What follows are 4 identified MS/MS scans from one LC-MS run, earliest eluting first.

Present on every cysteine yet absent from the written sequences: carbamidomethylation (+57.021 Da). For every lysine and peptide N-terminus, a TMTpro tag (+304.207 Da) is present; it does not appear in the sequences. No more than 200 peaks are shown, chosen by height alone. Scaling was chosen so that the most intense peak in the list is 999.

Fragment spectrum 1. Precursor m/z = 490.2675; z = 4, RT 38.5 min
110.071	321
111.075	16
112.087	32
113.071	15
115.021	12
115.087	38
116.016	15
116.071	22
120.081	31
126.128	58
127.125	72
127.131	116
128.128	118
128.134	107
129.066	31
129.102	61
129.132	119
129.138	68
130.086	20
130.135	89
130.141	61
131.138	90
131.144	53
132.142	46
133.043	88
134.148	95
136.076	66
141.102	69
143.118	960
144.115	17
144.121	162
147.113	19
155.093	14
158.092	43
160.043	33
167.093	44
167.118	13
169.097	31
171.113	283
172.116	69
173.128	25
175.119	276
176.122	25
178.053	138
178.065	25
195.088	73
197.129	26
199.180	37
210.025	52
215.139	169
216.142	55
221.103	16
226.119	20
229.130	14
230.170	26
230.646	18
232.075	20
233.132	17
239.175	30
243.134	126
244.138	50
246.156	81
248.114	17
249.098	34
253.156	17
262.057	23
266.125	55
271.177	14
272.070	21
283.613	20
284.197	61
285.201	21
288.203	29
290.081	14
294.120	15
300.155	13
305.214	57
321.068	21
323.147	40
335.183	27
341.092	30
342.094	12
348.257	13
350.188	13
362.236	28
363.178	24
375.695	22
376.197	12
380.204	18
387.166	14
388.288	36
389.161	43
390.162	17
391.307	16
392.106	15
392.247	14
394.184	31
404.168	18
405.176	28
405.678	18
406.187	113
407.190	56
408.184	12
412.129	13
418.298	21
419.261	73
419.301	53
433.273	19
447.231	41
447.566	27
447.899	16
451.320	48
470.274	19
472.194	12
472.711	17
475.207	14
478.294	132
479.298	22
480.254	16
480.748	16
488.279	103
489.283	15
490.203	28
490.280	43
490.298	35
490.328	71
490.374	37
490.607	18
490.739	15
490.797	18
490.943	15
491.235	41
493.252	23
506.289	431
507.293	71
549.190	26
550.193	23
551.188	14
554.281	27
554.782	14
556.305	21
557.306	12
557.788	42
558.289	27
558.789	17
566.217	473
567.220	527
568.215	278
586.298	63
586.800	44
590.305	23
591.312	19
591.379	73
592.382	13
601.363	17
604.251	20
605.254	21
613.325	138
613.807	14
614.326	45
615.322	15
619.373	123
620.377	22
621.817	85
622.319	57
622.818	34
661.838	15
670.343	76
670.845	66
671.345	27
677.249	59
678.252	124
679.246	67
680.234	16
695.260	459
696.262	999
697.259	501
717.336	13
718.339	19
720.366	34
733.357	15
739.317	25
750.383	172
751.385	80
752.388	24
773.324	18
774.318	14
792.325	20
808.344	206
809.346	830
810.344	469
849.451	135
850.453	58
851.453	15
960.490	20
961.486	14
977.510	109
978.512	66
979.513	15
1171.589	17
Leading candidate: GGSLPAGHQVHGHMLR (0.99)
Formula: C78[13C]7H137N27[15N]2O22S
Precursor error: +1.0 ppm
Organism: Mus musculus
Peaks accounted for: imm. H = 110.071 | imm. H 13C = 111.075 | imm. R-NH3 = 112.087 | reporter ion = 126.128 | reporter ion = 127.125 | reporter ion = 127.131 | reporter ion = 128.128 | reporter ion = 128.134 | reporter ion = 129.132 | reporter ion = 129.138 | reporter ion = 130.135 | reporter ion = 130.141 | reporter ion = 131.138 | reporter ion = 131.144 | reporter ion = 132.142 | reporter ion = 134.148 | y(1)-NH3 = 158.092 | y(1) = 175.119 | y(1) 13C = 176.122 | internal PAG = 226.119 | internal AGH = 266.125 | y(2)-NH3 = 271.177 | y(2) = 288.203 | cleaved tag = 305.214 | internal GHQ = 323.147 | b(1) = 362.236 | internal PAGH = 363.178 | y(6)²⁺ = 375.695 | y(6)²⁺ 13C = 376.197 | internal AGHQ = 394.184 | b(2) = 419.261 | y(12)³⁺ = 447.231 | y(12)³⁺ 13C = 447.566 | y(12)³⁺ 13C2 = 447.899 | a(3) = 478.294 | a(3) 13C = 479.298 | y(8)-NH3²⁺ = 480.748 | b(3)-H2O = 488.279 | b(3)-H2O 13C = 489.283 | internal PAGHQ = 491.235 | b(3) = 506.289 | b(3) 13C = 507.293 | y(4) = 556.305 | y(4) 13C = 557.306 | y(9)²⁺ = 557.788 | y(9)²⁺ 13C = 558.289 | y(9)²⁺ 13C2 = 558.789 | y(10)²⁺ = 586.298 | y(10)²⁺ 13C = 586.800 | internal PAGHQV = 590.305 | internal PAGHQV 13C = 591.312 | a(4) = 591.379 | a(4) 13C = 592.382 | b(4)-H2O = 601.363 | y(5) = 613.325 | y(5) 13C = 614.326 | b(4) = 619.373 | b(4) 13C = 620.377 | y(11)²⁺ = 621.817 | y(11)²⁺ 13C = 622.319 | y(11)²⁺ 13C2 = 622.818 | y(12)²⁺ = 670.343 | y(12)²⁺ 13C = 670.845 | y(12)²⁺ 13C2 = 671.345 | y(6)-NH3 = 733.357 | y(6) = 750.383 | y(6) 13C = 751.385 | y(6) 13C2 = 752.388 | y(7) = 849.451 | y(7) 13C = 850.453 | y(7) 13C2 = 851.453 | y(8)-NH3 = 960.490 | y(8)-NH3 13C = 961.486 | y(8) = 977.510 | y(8) 13C = 978.512 | y(8) 13C2 = 979.513 | y(10) = 1171.589

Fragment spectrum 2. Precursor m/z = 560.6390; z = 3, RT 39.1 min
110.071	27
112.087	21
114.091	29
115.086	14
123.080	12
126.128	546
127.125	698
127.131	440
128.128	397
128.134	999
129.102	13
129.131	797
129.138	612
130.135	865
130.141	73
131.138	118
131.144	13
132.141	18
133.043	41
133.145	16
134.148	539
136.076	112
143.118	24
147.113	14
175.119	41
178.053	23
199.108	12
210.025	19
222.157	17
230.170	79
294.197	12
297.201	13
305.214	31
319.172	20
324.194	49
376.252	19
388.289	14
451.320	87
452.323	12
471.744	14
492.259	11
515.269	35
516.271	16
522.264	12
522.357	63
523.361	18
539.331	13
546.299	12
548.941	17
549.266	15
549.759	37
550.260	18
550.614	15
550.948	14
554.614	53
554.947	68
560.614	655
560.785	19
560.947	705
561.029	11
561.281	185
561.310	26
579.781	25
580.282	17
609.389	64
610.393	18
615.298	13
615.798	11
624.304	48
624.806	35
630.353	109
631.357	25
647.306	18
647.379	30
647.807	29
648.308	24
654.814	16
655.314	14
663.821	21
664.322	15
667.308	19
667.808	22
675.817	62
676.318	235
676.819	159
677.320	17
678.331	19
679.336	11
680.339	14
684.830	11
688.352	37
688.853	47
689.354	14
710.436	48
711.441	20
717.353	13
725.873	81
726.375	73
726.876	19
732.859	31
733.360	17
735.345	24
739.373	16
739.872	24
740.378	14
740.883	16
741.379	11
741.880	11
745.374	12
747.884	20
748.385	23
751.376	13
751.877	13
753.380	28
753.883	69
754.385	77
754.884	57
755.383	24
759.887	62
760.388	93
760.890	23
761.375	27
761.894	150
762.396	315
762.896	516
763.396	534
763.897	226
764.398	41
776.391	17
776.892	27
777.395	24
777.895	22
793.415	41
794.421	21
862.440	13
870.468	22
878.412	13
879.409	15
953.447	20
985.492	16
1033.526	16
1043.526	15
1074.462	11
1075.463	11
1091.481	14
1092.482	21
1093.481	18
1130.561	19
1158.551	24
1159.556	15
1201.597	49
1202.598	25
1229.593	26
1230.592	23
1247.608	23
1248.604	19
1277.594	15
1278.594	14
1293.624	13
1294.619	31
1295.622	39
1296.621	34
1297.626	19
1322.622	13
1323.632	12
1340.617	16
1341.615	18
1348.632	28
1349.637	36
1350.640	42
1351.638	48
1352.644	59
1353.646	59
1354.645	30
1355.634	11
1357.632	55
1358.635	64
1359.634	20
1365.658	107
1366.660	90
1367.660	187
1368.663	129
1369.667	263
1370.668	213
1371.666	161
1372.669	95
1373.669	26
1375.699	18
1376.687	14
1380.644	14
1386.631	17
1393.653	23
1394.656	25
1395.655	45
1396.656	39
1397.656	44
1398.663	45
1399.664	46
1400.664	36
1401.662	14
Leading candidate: ARDYCTSAK (0.90)
Formula: C59[13C]14H120N16[15N]4O22S
Precursor error: -0.4 ppm
Organism: Mus musculus
Peaks accounted for: imm. R-NH3 = 112.087 | reporter ion = 126.128 | reporter ion = 127.125 | reporter ion = 127.131 | reporter ion = 128.128 | reporter ion = 128.134 | reporter ion = 129.131 | reporter ion = 129.138 | reporter ion = 130.135 | reporter ion = 130.141 | reporter ion = 131.138 | reporter ion = 131.144 | reporter ion = 132.141 | imm. C(cam) = 133.043 | reporter ion = 133.145 | reporter ion = 134.148 | imm. Y = 136.076 | cleaved tag = 305.214 | b(3)²⁺ = 324.194 | b(1) = 376.252 | y(1) = 451.320 | y(1) 13C = 452.323 | y(2) = 522.357 | y(2) 13C = 523.361 | b(7)²⁺ = 579.781 | b(7)²⁺ 13C = 580.282 | y(3) = 609.389 | y(3) 13C = 610.393 | b(8)²⁺ = 615.298 | b(8)²⁺ 13C = 615.798 | b(3)-NH3 = 630.353 | b(3)-NH3 13C = 631.357 | b(3) = 647.379 | y(4) = 710.436 | y(4) 13C = 711.441 | b(4)-NH3 = 793.415 | b(4)-NH3 13C = 794.421 | y(5) = 870.468 | b(5)-NH3 = 953.447 | y(6) = 1033.526 | a(7) = 1130.561 | b(7) = 1158.551 | b(7) 13C = 1159.556 | a(8) = 1201.597 | a(8) 13C = 1202.598 | b(8) = 1229.593 | b(8) 13C = 1230.592

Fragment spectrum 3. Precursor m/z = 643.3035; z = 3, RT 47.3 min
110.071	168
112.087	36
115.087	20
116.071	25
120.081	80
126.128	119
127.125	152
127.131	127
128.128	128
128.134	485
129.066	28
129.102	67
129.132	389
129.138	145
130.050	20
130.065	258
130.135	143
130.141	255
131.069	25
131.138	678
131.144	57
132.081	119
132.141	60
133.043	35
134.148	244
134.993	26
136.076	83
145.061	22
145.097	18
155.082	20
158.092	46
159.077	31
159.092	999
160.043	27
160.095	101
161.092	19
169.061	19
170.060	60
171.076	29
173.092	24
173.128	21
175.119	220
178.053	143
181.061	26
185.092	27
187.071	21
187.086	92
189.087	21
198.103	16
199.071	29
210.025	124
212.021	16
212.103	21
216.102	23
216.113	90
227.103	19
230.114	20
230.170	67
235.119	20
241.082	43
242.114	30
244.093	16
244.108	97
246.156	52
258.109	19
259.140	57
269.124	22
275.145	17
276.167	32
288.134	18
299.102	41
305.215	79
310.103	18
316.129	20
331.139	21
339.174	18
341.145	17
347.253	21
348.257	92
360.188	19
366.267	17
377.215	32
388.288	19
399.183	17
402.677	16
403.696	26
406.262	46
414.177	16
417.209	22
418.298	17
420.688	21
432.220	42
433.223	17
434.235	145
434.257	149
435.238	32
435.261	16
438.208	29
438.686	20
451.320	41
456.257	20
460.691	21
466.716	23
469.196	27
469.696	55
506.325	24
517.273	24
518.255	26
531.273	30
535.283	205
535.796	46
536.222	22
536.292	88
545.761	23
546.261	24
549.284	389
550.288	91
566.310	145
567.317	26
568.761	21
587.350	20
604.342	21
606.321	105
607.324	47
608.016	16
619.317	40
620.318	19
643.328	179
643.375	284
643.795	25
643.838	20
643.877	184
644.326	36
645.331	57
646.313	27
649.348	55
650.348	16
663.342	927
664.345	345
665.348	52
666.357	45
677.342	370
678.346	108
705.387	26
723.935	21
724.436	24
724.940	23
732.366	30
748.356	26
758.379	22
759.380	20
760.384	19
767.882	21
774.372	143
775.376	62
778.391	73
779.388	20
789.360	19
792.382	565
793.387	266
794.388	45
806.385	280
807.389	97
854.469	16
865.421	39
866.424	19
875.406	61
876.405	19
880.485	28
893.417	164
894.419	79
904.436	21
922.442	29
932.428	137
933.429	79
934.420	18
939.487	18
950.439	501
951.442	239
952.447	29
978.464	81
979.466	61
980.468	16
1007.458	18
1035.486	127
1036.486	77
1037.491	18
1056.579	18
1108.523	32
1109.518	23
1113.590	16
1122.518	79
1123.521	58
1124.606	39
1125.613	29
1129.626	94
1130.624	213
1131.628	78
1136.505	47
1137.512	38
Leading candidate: EDQESGWEGATGTTR (0.99)
Formula: C73[13C]7H123N21[15N]2O32
Precursor error: +0.3 ppm
Organism: Mus musculus
Peaks accounted for: imm. R-NH3 = 112.087 | reporter ion = 126.128 | reporter ion = 127.125 | reporter ion = 127.131 | reporter ion = 128.128 | reporter ion = 128.134 | internal GA = 129.066 | reporter ion = 129.132 | reporter ion = 129.138 | reporter ion = 130.135 | reporter ion = 130.141 | reporter ion = 131.138 | reporter ion = 131.144 | reporter ion = 132.141 | reporter ion = 134.148 | internal SG = 145.061 | internal AT-CO = 145.097 | internal AT-H2O = 155.082 | y(1)-NH3 = 158.092 | internal TG = 159.077 | imm. W = 159.092 | imm. W 13C = 160.095 | internal EG-H2O = 169.061 | internal AT = 173.092 | y(1) = 175.119 | internal EG = 187.071 | internal GAT-H2O = 212.103 | internal GW-CO = 216.113 | internal GAT = 230.114 | internal DQ = 244.093 | internal GW = 244.108 | internal QE = 258.109 | y(2)-NH3 = 259.140 | y(2) = 276.167 | internal WE-CO = 288.134 | cleaved tag = 305.215 | internal WE = 316.129 | internal SGW = 331.139 | y(3)-NH3 = 360.188 | y(3) = 377.215 | a(1) = 406.262 | y(4)-NH3 = 417.209 | y(4) = 434.235 | b(1) = 434.257 | y(4) 13C = 435.238 | b(1) 13C = 435.261 | y(5)-H2O = 517.273 | b(2)-H2O = 531.273 | y(5) = 535.283 | y(5) 13C = 536.292 | b(2) = 549.284 | b(2) 13C = 550.288 | y(6) = 606.321 | y(6) 13C = 607.324 | y(7)-H2O = 645.331 | y(7)-NH3 = 646.313 | a(3) = 649.348 | a(3) 13C = 650.348 | y(7) = 663.342 | y(7) 13C = 664.345 | y(7) 13C2 = 665.348 | y(7) 13C3 = 666.357 | b(3) = 677.342 | b(3) 13C = 678.346 | y(8)-H2O = 774.372 | y(8)-H2O 13C = 775.376 | a(4) = 778.391 | a(4) 13C = 779.388 | b(4)-NH3 = 789.360 | y(8) = 792.382 | y(8) 13C = 793.387 | y(8) 13C2 = 794.388 | b(4) = 806.385 | b(4) 13C = 807.389 | a(5) = 865.421 | a(5) 13C = 866.424 | b(5)-H2O = 875.406 | b(5)-H2O 13C = 876.405 | b(5) = 893.417 | b(5) 13C = 894.419 | a(6) = 922.442 | b(6)-H2O = 932.428 | b(6)-H2O 13C = 933.429 | b(6) = 950.439 | b(6) 13C = 951.442 | b(6) 13C2 = 952.447 | y(9) = 978.464 | y(9) 13C = 979.466 | y(9) 13C2 = 980.468 | y(10) = 1035.486 | y(10) 13C = 1036.486 | y(10) 13C2 = 1037.491 | y(11) = 1122.518 | y(11) 13C = 1123.521

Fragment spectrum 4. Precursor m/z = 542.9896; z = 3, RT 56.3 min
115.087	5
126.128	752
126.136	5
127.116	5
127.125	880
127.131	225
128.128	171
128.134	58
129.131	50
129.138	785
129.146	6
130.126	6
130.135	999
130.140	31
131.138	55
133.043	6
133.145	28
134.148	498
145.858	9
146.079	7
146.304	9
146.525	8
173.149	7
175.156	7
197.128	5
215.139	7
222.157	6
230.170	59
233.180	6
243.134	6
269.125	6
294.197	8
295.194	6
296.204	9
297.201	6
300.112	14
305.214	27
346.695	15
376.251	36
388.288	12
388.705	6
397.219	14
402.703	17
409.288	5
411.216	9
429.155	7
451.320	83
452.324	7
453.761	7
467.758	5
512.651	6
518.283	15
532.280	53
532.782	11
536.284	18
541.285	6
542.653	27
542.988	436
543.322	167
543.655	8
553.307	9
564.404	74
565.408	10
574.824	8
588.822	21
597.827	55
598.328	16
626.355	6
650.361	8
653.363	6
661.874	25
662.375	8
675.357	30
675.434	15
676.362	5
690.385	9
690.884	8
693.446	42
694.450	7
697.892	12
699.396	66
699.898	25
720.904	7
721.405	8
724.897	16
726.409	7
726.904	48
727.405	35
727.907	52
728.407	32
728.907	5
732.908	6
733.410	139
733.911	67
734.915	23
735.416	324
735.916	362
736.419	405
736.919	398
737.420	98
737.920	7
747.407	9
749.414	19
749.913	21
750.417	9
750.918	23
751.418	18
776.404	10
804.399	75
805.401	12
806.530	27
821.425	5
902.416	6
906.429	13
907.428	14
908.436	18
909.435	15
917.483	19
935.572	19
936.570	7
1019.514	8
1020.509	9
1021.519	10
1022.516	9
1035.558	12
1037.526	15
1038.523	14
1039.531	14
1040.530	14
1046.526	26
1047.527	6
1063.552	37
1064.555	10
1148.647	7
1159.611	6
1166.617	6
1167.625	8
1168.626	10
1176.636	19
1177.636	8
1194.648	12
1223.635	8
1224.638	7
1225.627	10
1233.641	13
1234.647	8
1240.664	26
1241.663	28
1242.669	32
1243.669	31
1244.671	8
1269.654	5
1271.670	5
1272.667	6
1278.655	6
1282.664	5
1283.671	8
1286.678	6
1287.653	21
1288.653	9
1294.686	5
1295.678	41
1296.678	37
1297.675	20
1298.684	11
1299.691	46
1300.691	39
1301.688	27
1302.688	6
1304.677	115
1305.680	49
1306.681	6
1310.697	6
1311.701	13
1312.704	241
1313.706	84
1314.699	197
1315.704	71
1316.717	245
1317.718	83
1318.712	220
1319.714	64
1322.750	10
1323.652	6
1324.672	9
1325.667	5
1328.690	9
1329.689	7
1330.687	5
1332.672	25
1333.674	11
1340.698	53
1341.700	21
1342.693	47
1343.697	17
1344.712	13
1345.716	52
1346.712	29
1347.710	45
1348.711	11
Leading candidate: ACRELELK (0.99)
Formula: C58[13C]14H125N15[15N]4O20S
Precursor error: +3.0 ppm
Organism: Mus musculus
Peaks accounted for: reporter ion = 126.128 | reporter ion = 126.136 | reporter ion = 127.125 | reporter ion = 127.131 | reporter ion = 128.128 | reporter ion = 128.134 | reporter ion = 129.131 | reporter ion = 129.138 | reporter ion = 130.135 | reporter ion = 130.140 | reporter ion = 131.138 | imm. C(cam) = 133.043 | reporter ion = 133.145 | reporter ion = 134.148 | cleaved tag = 305.214 | b(3)²⁺ = 346.695 | b(1) = 376.251 | b(4)-NH3²⁺ = 402.703 | b(4)²⁺ = 411.216 | y(1) = 451.320 | y(1) 13C = 452.324 | b(5)²⁺ = 467.758 | b(6)²⁺ = 532.280 | b(6)²⁺ 13C = 532.782 | b(2) = 536.284 | precursor³⁺ = 542.988 | precursor³⁺ 13C = 543.322 | precursor³⁺ 13C2 = 543.655 | y(2) = 564.404 | y(2) 13C = 565.408 | b(7)²⁺ = 588.822 | y(7)²⁺ = 626.355 | b(3)-NH3 = 675.357 | y(3)-H2O = 675.434 | b(3)-NH3 13C = 676.362 | y(3) = 693.446 | y(3) 13C = 694.450 | b(4)-NH3 = 804.399 | b(4)-NH3 13C = 805.401 | y(4) = 806.530 | b(4) = 821.425 | b(5)-NH3 = 917.483 | y(5) = 935.572 | y(5) 13C = 936.570 | a(6) = 1035.558 | b(6)-NH3 = 1046.526 | b(6)-NH3 13C = 1047.527 | b(6) = 1063.552 | b(6) 13C = 1064.555 | a(7) = 1148.647 | b(7)-NH3 = 1159.611 | b(7) = 1176.636 | b(7) 13C = 1177.636

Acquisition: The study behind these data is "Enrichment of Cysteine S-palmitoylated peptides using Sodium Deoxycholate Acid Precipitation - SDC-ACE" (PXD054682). Organisms in this study: Acyrthosiphon pisum and Mus musculus. The sample: material: tissue membrane protein fraction (pooled TMT mix of six tissues); tmt channels: kidney, heart, brain, liver, brown adipose tissue, white adipose tissue (2 replicates each), tissue mixture; extract: SDC-ACE enriched de-palmitoylated peptides; method: TMTpro labelling, high pH RP fractionation, Orbitrap Exploris 480, HCD; fraction: high pH fraction 04. Proteolysis: trypsin. Precursor fragmentation: HCD.